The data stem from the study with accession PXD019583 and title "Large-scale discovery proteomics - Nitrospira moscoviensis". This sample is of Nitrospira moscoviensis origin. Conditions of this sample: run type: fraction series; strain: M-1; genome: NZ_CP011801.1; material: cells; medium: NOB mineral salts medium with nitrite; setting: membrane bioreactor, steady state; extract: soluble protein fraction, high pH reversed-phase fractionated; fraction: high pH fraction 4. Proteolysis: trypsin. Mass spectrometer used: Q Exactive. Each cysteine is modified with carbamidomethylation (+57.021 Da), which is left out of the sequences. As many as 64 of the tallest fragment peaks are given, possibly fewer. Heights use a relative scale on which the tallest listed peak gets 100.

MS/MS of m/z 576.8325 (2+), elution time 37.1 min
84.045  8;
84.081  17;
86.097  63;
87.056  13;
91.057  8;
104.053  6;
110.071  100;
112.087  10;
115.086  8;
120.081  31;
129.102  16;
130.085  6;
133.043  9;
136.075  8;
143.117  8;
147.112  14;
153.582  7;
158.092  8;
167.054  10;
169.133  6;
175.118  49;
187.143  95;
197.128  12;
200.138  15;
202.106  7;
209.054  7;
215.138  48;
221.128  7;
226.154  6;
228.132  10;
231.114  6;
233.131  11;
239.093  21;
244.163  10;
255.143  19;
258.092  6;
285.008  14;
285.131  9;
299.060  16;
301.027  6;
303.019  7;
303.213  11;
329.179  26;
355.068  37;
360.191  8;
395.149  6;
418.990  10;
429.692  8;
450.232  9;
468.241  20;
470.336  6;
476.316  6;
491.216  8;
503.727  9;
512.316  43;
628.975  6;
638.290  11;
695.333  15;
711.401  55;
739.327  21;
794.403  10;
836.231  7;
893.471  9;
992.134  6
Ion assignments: y(1) +K at 147.11, y(2) +P at 244.16, y(7) at 711.40, b(2) +TI at 215.14, b(3) +N at 329.18, y(1)-H2O at 129.10, y(1)-NH3 at 130.09, y(2)-H2O at 226.15, b(2)-H2O at 197.13, a(2) at 187.14, internal PPTAT at 468.24, immonium K-NH3 at 84.08, immonium L/I at 86.10, immonium N at 87.06
Interpretation: TINLPPTATPK - confident
Mods: none | Molecular formula: C52H89N13O16 | Precursor error: -4.0 ppm | Matched intensity: 37% | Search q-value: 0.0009 | Species: Nitrospira moscoviensis | Observed mass: 1151.650 Da | Order taken from the database: T1-I2, P5-T9